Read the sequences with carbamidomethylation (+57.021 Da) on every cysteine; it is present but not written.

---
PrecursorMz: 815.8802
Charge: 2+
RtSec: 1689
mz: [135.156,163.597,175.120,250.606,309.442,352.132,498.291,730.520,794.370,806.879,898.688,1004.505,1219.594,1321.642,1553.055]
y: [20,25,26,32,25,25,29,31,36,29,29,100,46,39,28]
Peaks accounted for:
* 175.120 = y1
* 794.370 = y6
* 1004.505 = y8
* 1219.594 = y10
* 806.879 = parent-H2O++
Call: [+42.0106]-MHTSQPLPTEYER [0.90]
Modifications: acetylation on the N-terminus | Molecular formula: C70H107N19O24S | Precursor error: +0.1 ppm | Explained intensity: 46% | Bonds covered: 4 of 12 | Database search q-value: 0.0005 | Taxon: Ferrimicrobium acidiphilum | Measured neutral mass: 1629.746 Da

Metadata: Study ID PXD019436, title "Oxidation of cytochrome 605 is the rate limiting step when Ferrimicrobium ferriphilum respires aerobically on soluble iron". The sample comes from Ferrimicrobium acidiphilum DSM 19497. The sample: strain: DSM 19497; material: cells. Proteins were proteolysed with trypsin. Acquisition details: instrument Orbitrap Fusion, fragmentation HCD.